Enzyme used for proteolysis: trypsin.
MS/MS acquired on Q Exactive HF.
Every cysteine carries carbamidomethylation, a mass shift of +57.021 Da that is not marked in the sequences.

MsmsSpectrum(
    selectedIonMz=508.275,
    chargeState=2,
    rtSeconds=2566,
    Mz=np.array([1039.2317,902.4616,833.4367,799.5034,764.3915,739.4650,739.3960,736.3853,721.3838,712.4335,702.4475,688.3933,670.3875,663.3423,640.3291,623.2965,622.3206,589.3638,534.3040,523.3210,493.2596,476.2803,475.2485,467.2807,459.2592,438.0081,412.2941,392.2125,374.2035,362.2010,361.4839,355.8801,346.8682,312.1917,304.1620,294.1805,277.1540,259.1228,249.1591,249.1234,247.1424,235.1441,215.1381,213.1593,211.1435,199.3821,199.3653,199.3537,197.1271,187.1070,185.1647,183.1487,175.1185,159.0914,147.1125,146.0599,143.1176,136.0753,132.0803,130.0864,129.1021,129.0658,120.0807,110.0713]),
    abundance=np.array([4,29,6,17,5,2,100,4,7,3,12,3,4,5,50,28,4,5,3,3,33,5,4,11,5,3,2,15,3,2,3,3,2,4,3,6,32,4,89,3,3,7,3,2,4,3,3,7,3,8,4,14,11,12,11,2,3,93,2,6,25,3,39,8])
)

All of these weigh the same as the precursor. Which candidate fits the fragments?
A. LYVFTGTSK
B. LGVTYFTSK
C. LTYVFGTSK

Answer A: LYVFTGTSK.

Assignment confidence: 0.99
Marked peaks:
120.0807,imm(F)
129.1021,y1-H2O
130.0864,y1-NH3
136.0753,imm(Y)
147.1125,y1
247.1424,internal VF
249.1234,internal FT
249.1591,a2
277.1540,b2
374.2035,y4-H2O
392.2125,y4
475.2485,y5-H2O
493.2596,y5
622.3206,y6-H2O
623.2965,y6-NH3
640.3291,y6
663.3423,b6-H2O
721.3838,y7-H2O
739.3960,y7
764.3915,b7-H2O
902.4616,y8